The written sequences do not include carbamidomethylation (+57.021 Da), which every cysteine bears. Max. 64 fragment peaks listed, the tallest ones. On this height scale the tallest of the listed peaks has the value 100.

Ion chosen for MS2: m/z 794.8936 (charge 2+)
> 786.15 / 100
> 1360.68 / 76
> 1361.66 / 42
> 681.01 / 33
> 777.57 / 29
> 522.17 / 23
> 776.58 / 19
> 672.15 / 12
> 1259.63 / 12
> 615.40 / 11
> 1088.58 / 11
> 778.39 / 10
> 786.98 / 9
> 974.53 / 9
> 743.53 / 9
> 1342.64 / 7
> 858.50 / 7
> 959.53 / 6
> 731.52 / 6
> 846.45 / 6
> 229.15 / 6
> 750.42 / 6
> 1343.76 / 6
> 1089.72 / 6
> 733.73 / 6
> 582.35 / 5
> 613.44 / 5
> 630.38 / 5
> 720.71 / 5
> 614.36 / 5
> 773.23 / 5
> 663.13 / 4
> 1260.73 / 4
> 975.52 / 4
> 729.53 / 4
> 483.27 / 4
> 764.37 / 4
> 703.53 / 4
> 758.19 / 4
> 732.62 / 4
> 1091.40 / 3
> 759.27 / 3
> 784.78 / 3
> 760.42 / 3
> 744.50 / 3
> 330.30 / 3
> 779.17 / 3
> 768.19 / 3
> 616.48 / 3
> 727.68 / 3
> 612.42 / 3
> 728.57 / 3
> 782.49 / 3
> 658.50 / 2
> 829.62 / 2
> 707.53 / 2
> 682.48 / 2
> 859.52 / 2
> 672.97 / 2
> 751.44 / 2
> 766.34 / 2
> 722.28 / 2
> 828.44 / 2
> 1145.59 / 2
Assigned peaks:
229.15,y2 +PL
330.30,y3 +T
630.38,y6 +EGN
731.52,y7 +T
846.45,y8 +D
974.53,y9 +Q
615.40,b6
743.53,b7 +Q
858.50,b8 +D
959.53,b9 +T
1088.58,b10 +E
1145.59,b11 +G
1259.63,b12 +N
1360.68,b13 +T
681.01,b13 2+
483.27,y5-H2O
612.42,y6-H2O
828.44,y8-H2O
1342.64,b13-H2O
786.15,precursor-H2O 2+
616.48,b6 iso1
732.62,y7 iso1
744.50,b7 iso1
859.52,b8 iso1
975.52,y9 iso1
1089.72,b10 iso1
1260.73,b12 iso1
1361.66,b13 iso1
Top hit: KASTNIQDTEGNTPL (0.99)
PTMs: none
Calculated mass: 1587.7740 Da
Precursor error: -0.9 ppm
Explained intensity: 65%
Cleavages seen: 8 of 14
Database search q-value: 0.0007
From protein: 26S proteasome non-ATPase regulatory subunit 10 (PSMD10, O75832)
Position in protein: 162-176
Taxon: Homo sapiens
Observed mass: 1587.773 Da

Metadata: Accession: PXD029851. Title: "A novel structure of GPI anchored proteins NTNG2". Sampled organism(s): Homo sapiens. Conditions of this sample: strain: Expi293F; material: purified protein from PI-PLC-released cell supernatant; genotype: transient expression of HA-NTNG2; extract: HA affinity purification, in-gel chymotrypsin digest. Digestion protease: chymotrypsin. The peptides were measured on LTQ Orbitrap Velos. Fragment masses are of low resolution, good to about 0.5 m/z.